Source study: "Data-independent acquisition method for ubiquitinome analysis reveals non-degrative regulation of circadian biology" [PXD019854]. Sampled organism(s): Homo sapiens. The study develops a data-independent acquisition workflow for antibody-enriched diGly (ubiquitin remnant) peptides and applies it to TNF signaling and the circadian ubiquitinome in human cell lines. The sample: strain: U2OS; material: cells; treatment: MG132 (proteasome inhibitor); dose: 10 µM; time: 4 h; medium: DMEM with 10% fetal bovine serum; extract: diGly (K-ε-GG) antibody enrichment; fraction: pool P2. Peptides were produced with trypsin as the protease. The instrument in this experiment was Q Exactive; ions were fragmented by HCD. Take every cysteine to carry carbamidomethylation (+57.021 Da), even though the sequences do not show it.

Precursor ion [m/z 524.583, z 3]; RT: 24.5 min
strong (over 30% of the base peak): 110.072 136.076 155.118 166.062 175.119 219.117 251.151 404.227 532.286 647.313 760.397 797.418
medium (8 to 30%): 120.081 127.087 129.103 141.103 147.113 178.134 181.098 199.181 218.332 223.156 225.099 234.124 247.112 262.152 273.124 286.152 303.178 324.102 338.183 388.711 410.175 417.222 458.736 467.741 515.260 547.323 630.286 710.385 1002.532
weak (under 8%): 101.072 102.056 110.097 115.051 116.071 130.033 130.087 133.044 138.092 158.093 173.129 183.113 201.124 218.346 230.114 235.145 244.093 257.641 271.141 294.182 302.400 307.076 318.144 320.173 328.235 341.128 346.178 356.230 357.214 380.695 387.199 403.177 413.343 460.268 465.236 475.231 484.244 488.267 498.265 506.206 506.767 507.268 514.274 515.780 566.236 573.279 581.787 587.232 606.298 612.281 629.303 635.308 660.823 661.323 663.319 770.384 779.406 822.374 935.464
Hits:
* M[Oxidation]VYCK[GG]IDQTQR (0.99)
Formula: C64H106N20O22S2; Explained intensity: 45%; Backbone bonds with an ion: 9 of 10; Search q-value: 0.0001; Protein's organism: Homo sapiens; Observed mass: 1570.727 Da; Residues whose order the peaks leave open: M1-V2
Interpreted peaks: 175.119 -> y1 | 303.178 -> y2 | 404.227 -> y3 | 532.286 -> y4 | 647.313 -> y5 | 760.397 -> y6 | 1002.532 -> y7 | 581.787 -> y8++ | 663.319 -> y9++ | 247.112 -> b2 | 410.175 -> b3 | 158.093 -> y1-NH3 | 286.152 -> y2-NH3 | 387.199 -> y3-NH3 | 514.274 -> y4-H2O | 515.260 -> y4-NH3 | 257.641 -> y4-H2O++ | 629.303 -> y5-H2O | 630.286 -> y5-NH3 | 573.279 -> y8-NH3++ | 183.113 -> b2-CH4SO | 346.178 -> b3-CH4SO | 506.206 -> b4-CH4SO | 219.117 -> a2 | 230.114 -> internal-QT | 244.093 -> internal-DQ | 324.102 -> internal-YC | 328.235 -> internal-K[GG]I-CO | 356.230 -> internal-K[GG]I | 403.177 -> internal-CK[GG] | 101.072 -> imm. Q | 133.044 -> imm. C(cam) | 136.076 -> imm. Y